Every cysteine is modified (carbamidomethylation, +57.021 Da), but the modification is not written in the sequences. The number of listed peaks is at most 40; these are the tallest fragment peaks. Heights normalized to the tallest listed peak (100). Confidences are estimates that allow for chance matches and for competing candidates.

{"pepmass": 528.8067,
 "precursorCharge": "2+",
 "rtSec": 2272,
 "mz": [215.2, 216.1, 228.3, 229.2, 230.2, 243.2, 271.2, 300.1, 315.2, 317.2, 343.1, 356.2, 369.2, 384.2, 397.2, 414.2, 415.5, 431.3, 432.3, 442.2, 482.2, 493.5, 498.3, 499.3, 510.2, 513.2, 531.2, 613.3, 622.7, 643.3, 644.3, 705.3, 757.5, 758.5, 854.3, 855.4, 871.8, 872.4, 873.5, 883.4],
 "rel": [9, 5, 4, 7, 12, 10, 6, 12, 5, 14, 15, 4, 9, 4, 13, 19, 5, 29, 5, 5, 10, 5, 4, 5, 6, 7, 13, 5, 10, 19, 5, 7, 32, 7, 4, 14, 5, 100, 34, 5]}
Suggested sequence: ALDNIVNGIK
Match confidence: secure
Modifications: none
Precursor mass error: +1.3 ppm
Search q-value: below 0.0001
Source protein: Uncharacterized lipoprotein YcdA (ycdA, O34538)
Location: 232-241
Organism: Bacillus subtilis
Measured neutral mass: 1055.599 Da
Residues whose order the peaks leave open: A1-L2, I5-V6, G8-K10
Interpreted peaks: 243.2 y(2)-NH3; 300.1 b(3); 317.2 y(3); 397.2 b(4)-NH3; 414.2 b(4) or y(4)-NH3; 431.3 y(4); 432.3 y(4) M+1; 499.3 a(5); 510.2 b(5)-NH3; 513.2 y(5)-NH3; 643.3 y(6); 644.3 y(6) M+1; 757.5 y(7); 758.5 y(7) M+1; 855.4 y(8)-NH3; 872.4 y(8); 873.5 y(8) M+1

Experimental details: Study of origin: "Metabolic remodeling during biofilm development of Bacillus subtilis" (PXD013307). The biological material was derived from Bacillus subtilis subsp. subtilis NCIB 3610 = ATCC 6051 = DSM 10. Sample details: strain: NCIB 3610; material: pellicle biofilm cells; time: 32 h. Digestion was done with trypsin. The data were collected using HCD fragmentation. MS2 resolution: low (0.5 m/z tolerance).